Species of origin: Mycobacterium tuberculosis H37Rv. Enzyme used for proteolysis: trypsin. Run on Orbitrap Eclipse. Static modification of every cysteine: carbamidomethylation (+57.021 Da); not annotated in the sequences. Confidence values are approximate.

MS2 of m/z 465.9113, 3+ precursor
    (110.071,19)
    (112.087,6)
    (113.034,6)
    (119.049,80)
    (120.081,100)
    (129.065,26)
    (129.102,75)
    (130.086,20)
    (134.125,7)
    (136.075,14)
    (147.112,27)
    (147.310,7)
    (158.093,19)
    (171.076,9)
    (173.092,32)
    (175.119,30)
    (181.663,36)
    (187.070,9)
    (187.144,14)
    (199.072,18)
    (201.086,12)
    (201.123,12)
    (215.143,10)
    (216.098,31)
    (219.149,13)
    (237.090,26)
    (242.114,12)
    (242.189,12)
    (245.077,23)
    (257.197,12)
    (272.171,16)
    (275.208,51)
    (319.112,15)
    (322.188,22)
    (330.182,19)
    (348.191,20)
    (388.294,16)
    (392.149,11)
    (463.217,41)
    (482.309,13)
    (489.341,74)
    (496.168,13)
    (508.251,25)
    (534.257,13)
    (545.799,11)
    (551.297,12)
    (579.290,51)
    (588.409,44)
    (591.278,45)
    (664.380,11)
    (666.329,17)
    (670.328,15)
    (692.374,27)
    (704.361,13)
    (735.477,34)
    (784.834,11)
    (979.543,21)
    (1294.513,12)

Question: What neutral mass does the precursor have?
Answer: The m/z less the proton mass (1.00728), all multiplied by 3, is 1394.712 Da.

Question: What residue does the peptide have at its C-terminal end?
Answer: K, lysine.

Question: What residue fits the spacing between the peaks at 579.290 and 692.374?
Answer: For a gap of 113.084, the match is leucine or isoleucine (L/I), with residue mass 113.084.

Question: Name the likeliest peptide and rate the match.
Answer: AGEHLAIIGAN[Deamidated]GSGK
ID confidence: 0.99
Close rivals: none in contention

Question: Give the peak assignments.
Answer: Imm-H (110.071) | b2 (129.065) | y1-H2O (129.102) | y1-NH3 (130.086) | y1 (147.112) | int(HLA) (322.188) | y4-H2O (330.182) | y4 (348.191) | y5 (463.217) | b5 (508.251) | y6 (534.257) | a6 (551.297) | b6 (579.290) | y7 (591.278) | a7 (664.380) | b7 (692.374) | y8 (704.361)

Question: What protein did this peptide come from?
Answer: Uncharacterized ABC transporter ATP-binding protein Rv2326c (Rv2326c, P9WQI7), residues 277 to 291.

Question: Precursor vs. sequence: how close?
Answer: Against the calculated m/z of 465.9124, the error is -2.4 ppm.

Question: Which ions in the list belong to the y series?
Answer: y1, y4, y5, y6, y7 and y8.